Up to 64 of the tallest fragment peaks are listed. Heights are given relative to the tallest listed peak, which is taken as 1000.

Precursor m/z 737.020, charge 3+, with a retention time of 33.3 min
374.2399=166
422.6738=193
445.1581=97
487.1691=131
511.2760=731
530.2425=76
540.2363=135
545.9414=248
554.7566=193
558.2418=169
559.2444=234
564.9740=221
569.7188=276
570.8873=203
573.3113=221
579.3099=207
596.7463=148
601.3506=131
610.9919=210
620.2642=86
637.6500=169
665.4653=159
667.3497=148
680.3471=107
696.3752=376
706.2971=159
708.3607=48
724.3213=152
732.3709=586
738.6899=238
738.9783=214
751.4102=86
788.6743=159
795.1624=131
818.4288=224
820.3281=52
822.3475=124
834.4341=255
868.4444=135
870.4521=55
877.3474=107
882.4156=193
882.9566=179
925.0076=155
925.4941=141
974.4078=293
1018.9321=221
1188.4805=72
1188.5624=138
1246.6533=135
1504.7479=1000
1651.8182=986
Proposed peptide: VDDDLFDGPVDPPRPTSNPR (prob. 90%)
PTMs: none
Chemical formula: C95H145N27O34
Matched intensity: 34%
Backbone bonds with an ion: 7 of 19
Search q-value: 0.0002
Protein: Polar flagellum positioning protein pflI (pflI, A0A0H3CB90)
Organism: Caulobacter vibrioides
Annotation: {"y9++": 511.2760, "y14": 1504.7479, "y15 +F": 1651.8182, "y16++ +L": 882.9566, "b4": 445.1581, "b5 +L": 558.2418, "b7 +FD": 820.3281, "b8 +G": 877.3474, "b9 +P": 974.4078, "b5-H2O": 540.2363, "a5": 530.2425}

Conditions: Source organism: Caulobacter vibrioides NA1000. Sample details: strain: NA1000; medium: PYE. Protease used: trypsin. Acquired on timsTOF Pro.